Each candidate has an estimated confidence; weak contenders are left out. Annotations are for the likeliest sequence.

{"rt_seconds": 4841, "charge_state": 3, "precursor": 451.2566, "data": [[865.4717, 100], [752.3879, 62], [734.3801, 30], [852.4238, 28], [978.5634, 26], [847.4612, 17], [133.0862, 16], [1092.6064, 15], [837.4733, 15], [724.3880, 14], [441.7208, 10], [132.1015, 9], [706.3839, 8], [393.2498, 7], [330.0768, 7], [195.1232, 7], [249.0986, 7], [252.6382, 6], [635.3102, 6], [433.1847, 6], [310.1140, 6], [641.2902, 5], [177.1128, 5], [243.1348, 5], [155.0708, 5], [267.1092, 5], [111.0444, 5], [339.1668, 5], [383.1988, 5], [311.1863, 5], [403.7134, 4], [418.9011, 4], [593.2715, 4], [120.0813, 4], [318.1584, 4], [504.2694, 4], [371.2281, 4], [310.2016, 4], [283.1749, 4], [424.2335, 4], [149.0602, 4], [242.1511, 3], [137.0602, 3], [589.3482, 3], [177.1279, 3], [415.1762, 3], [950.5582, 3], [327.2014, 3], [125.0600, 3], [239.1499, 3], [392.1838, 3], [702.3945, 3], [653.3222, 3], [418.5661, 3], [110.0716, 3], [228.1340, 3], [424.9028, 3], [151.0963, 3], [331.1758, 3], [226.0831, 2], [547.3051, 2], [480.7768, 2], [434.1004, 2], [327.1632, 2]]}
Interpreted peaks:
110.0716: H immonium
132.1015: y1
228.1340: int. IN
242.1511: y2-H2O
243.1348: y2-NH3
249.0986: b2-H2O
252.6382: b4-H2O^2+
267.1092: b2
318.1584: b5-H2O^2+
327.1632: b5^2+
424.2335: b7-H2O^2+
480.7768: b8-H2O^2+
504.2694: b4-H2O
635.3102: b5-H2O
653.3222: b5
724.3880: a6
734.3801: b6-H2O
752.3879: b6
837.4733: a7
847.4612: b7-H2O
865.4717: b7
950.5582: a8
978.5634: b8
1092.6064: b9
ID: EHVRMVIINQL (confidence 0.99)
Formula: C59H102N18O16S
Cleavages seen: 7 of 10
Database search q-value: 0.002
Source protein: General transcription factor II-I repeat domain-containing protein 1 (GTF2IRD1, Q9UHL9)
Protein positions: 868-878
Measured neutral mass: 1350.748 Da

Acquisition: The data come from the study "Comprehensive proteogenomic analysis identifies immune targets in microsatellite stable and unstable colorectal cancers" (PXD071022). In terms of species, the sample is from Homo sapiens. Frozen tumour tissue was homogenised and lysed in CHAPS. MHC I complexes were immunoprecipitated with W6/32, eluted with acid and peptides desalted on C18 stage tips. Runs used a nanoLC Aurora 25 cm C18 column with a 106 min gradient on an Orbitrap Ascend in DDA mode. Sample conditions: material: primary tumor tissue (colon); clinical group: colorectal adenocarcinoma; extract: HLA class I peptides (W6/32 immunoprecipitation). No protease was used to prepare these peptides. Source instrument: Orbitrap Ascend.